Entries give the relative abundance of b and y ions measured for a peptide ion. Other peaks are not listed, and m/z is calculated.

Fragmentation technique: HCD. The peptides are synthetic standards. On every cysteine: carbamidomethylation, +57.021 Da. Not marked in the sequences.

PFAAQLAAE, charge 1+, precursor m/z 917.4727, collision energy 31
245.128 42 b2
316.166 100 b3
387.203 66 b4
515.261 85 b5
628.345 52 b6
699.382 24 b7
770.420 12 b8

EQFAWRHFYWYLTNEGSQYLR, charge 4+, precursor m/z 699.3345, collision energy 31
175.119 46 y1
258.108 22 b2
288.203 23 y2
290.166 3 y4 2+
405.177 4 b3
451.266 49 y3
478.230 7 b7 2+
551.765 20 b8 2+
579.325 42 y4
610.291 5 b13 3+
633.296 52 b9 2+
662.293 4 b5
666.357 41 y5
723.378 100 y6
726.336 52 b10 2+
807.867 58 b11 2+
818.394 7 b6
846.410 4 y19 3+
852.421 25 y7
864.410 18 b12 2+
914.933 3 b13 2+
955.453 8 b7
966.464 21 y8
971.955 5 b14 2+
1067.512 11 y9
1102.522 7 b8
1265.585 10 b9
1451.664 4 b10

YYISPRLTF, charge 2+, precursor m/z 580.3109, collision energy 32
166.086 3 y1
267.134 1 y2
317.190 2 y5 2+
327.134 31 b2
440.218 1 b3
536.319 1 y4
633.372 26 y5
720.404 69 y6
833.488 100 y7
994.536 1 b8
996.551 17 y8

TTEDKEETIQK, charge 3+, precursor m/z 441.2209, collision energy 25
147.113 17 y1
203.103 32 b2
275.171 11 y2
388.255 7 y3
438.245 17 y7 2+
489.303 13 y4
495.759 33 y8 2+
560.280 91 y9 2+
588.275 4 b10 2+
610.804 100 y10 2+
618.346 10 y5
747.388 12 y6
833.352 1 b7
875.483 3 y7
934.400 4 b8
990.510 4 y8